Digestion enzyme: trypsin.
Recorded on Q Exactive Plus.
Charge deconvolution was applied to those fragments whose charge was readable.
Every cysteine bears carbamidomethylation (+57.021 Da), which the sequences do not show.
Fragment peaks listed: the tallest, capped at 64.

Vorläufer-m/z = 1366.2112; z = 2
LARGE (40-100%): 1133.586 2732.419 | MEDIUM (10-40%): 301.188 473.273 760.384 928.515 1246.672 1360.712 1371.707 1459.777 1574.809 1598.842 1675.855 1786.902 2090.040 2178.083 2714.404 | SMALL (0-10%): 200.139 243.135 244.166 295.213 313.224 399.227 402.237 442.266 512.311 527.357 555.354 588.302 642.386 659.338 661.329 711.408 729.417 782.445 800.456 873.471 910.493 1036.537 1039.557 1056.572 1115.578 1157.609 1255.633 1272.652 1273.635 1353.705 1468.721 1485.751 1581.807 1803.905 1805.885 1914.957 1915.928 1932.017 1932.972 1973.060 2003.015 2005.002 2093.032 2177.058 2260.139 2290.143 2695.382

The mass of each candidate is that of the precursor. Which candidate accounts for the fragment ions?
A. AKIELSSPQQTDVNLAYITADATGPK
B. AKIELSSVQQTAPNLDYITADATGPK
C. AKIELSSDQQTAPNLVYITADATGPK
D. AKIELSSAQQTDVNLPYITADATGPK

AKIELSSAQQTDVNLPYITADATGPK, labeled D.

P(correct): 0.99
Labelled peaks: 200.14 b2, 243.14 internal IE, 244.17 y2, 295.21 b3-H2O, 301.19 y3, 313.22 b3, 402.24 y4, 442.27 b4, 473.27 y5, 527.36 a5, 555.35 b5, 588.30 y6, 642.39 b6, 659.34 y7, 711.41 b7-H2O, 729.42 b7, 760.38 y8, 782.45 b8-H2O, 800.46 b8, 873.47 y9, 910.49 b9-H2O, 928.52 b9, 1036.54 y10, 1039.56 b10-NH3, 1056.57 b10, 1115.58 y11-H2O, 1133.59 y11, 1157.61 b11, 1246.67 y12, 1255.63 b12-NH3, 1272.65 b12, 1353.71 b13-H2O, 1360.71 y13, 1371.71 b13, 1459.78 y14, 1468.72 b14-NH3, 1485.75 b14, 1574.81 y15, 1581.81 b15-NH3, 1598.84 b15, 1675.86 y16, 1786.90 y17-NH3, 1803.91 y17, 1914.96 y18-NH3, 2003.02 y19, 2090.04 y20, 2177.06 y21, 2290.14 y22